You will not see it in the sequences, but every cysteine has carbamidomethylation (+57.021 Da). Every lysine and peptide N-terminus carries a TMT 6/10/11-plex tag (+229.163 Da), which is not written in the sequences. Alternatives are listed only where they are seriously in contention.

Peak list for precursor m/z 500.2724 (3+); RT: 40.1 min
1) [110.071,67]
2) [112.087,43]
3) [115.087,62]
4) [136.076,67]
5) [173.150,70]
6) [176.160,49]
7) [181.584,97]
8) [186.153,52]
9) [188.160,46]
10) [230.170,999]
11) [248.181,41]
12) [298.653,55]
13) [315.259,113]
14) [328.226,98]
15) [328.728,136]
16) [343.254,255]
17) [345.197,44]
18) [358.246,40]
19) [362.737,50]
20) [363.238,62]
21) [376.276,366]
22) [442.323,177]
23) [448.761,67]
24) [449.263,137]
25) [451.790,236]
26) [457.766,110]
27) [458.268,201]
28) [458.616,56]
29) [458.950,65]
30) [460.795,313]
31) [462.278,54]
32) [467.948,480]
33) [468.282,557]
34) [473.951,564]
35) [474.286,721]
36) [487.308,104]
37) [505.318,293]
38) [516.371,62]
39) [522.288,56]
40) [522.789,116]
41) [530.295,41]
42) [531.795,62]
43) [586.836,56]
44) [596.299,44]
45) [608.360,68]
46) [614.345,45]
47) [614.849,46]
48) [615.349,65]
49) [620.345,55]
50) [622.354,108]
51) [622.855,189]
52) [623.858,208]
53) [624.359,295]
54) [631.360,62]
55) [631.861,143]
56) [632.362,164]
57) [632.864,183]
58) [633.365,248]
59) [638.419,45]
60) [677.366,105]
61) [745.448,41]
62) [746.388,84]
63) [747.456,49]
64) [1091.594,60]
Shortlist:
* LVGRS[Phospho]GDEK	99%
PTMs: phosphorylation on S5; Precursor mass error: -0.3 ppm; Explained intensity: 30%; Bonds covered: 7 of 8; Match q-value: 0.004; Source protein: ubiquitinyl hydrolase 1 (PF3D7_1408700, Q8IM09); Location: 3228-3236; Neutral mass: 1497.795 Da; Order not fixed by the main ion series: G3-R4
Interpreted peaks:
- 112.087: imm. R-17
- 230.170: intact tag
- 315.259: a1
- 328.226: b4(2+)
- 343.254: b1
- 362.737: b5-98(2+)
- 376.276: y1
- 442.323: b2
- 448.761: b7-98(2+)
- 487.308: y2-18
- 505.318: y2
- 620.345: y3
- 638.419: b4-17
- 677.366: y4
- 746.388: y5-98

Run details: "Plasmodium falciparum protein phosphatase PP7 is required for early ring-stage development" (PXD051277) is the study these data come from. Species of origin: Plasmodium falciparum 3D7. Experimental condition: strain: 3D7 DiCre PP7-HA:loxP; material: schizonts (saponin-lysed parasite pellet); medium: RPMI 1640 with Albumax II in human erythrocytes; extract: SMOAC phosphopeptide enrichment, basic reversed-phase fractionation; tmt channels: vehicle (DMSO) vs rapamycin-induced PP7 disruption, 5 each; fraction: fraction 4. Proteins were digested with trypsin. Spectra were recorded on Orbitrap Eclipse using HCD fragmentation.